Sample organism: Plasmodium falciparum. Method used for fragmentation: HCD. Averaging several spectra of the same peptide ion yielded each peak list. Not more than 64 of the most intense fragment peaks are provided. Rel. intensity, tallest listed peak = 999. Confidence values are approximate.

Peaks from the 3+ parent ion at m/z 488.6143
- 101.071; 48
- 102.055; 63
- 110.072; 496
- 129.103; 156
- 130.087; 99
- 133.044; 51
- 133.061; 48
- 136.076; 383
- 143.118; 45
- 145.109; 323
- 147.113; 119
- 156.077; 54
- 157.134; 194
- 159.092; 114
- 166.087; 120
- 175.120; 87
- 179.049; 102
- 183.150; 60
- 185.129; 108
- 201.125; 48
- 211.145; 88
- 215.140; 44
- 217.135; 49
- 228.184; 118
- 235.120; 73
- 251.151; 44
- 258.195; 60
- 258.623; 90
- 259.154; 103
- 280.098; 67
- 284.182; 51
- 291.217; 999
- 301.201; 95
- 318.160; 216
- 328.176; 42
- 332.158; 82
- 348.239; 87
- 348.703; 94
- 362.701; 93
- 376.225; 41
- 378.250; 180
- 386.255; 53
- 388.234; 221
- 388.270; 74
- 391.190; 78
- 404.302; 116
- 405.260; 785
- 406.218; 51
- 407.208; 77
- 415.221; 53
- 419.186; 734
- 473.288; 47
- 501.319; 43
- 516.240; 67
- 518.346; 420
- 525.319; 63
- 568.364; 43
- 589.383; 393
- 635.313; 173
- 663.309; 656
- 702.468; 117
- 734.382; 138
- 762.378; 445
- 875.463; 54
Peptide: (itraq4)-NC(cam)PFVIALNK(itraq4) - 99%
Formula: C61[13C]6H110N16[15N]2O16S; Intensity explained: 59%; Order not fixed by the main ion series: none
Matched peaks:
| m/z | ion |
|---|---|
| 133.044 | Imm-C(cam) |
| 145.109 | whole tag |
| 157.134 | int. IA-CO |
| 185.129 | int. IA |
| 259.154 | b1 |
| 291.217 | y1 |
| 388.234 | y2-NH3 |
| 391.190 | a2 |
| 405.260 | y2 |
| 419.186 | b2 |
| 501.319 | y3-NH3 |
| 516.240 | b3 |
| 518.346 | y3 |
| 589.383 | y4 |
| 635.313 | a4 |
| 663.309 | b4 |
| 702.468 | y5 |
| 734.382 | a5 |
| 762.378 | b5 |
| 875.463 | b6 |